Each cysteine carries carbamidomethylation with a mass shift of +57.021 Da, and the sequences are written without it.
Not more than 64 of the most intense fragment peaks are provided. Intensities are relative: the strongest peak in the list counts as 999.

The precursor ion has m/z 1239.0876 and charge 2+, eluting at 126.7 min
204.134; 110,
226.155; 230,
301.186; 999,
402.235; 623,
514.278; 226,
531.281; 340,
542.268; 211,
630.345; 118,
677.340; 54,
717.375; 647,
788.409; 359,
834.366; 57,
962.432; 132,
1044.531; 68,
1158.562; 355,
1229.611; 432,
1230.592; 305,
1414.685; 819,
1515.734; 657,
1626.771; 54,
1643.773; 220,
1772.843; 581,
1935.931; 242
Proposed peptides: {"ALGGGWYEQTGQANQQASVETPKG": "secure, 99%"}
Mods: none; Formula: C106H161N31O38; Theoretical neutral mass: 2476.1619 Da; Precursor mass error: -0.5 ppm; Matched intensity: 99%; Protein match: Probable efflux pump outer membrane protein TtgC (ttgC, Q88N32); Position in protein: 461-484; Organism: Pseudomonas putida; Measured neutral mass: 2476.161 Da
Annotated peaks: 204.134 is y2 | 301.186 is y3 | 402.235 is y4 | 531.281 is y5 | 630.345 is y6 | 717.375 is y7 | 788.409 is y8 | 1044.531 is y10 | 1158.562 is y11 | 1229.611 is y12 | 1414.685 is y14 | 1515.734 is y15 | 1643.773 is y16 | 1772.843 is y17 | 1935.931 is y18 | 542.268 is b6 | 834.366 is b8 | 962.432 is b9 | 1626.771 is y16-NH3 | 514.278 is a6 | 1230.592 is precursor-NH3++ | 226.155 is int(PK)

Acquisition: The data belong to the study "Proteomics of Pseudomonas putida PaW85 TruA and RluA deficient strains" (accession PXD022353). Biological source: Pseudomonas putida KT2440. Sample conditions: strain: PaW85 (KT2440 isogenic); material: whole cells; genotype: truA deletion; medium: M9 glucose + casamino acids; time: mid-log phase. The proteins were cleaved with trypsin. Mass spectrometer: LTQ Orbitrap XL.